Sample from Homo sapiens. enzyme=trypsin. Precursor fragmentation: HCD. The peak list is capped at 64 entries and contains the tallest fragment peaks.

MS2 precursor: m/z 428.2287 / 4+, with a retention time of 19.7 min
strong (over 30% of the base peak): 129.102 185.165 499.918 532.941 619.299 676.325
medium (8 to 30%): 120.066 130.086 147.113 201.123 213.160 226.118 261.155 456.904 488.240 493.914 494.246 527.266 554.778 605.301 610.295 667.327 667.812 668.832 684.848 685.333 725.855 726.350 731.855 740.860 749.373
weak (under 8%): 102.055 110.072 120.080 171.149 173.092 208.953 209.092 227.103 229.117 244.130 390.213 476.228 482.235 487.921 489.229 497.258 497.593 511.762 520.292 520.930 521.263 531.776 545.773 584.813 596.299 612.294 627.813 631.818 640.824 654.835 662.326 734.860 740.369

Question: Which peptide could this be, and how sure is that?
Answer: LVEAEERRHSLENK (prob. 98%)

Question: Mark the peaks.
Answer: 147.113 -> y1, 261.155 -> y2, 520.292 -> y8 2+, 584.813 -> y9 2+, 390.213 -> y9 3+, 684.848 -> y11 2+, 456.904 -> y11 3+, 749.373 -> y12 2+, 499.918 -> y12 3+, 532.941 -> y13 3+, 213.160 -> b2, 129.102 -> y1-H2O, 130.086 -> y1-NH3, 244.130 -> y2-NH3, 640.824 -> y10-NH3 2+, 740.369 -> y12-H2O 2+, 740.860 -> y12-NH3 2+, 185.165 -> a2, 201.123 -> internal SL, 229.117 -> internal VE, 102.055 -> Imm-E, 110.072 -> Imm-H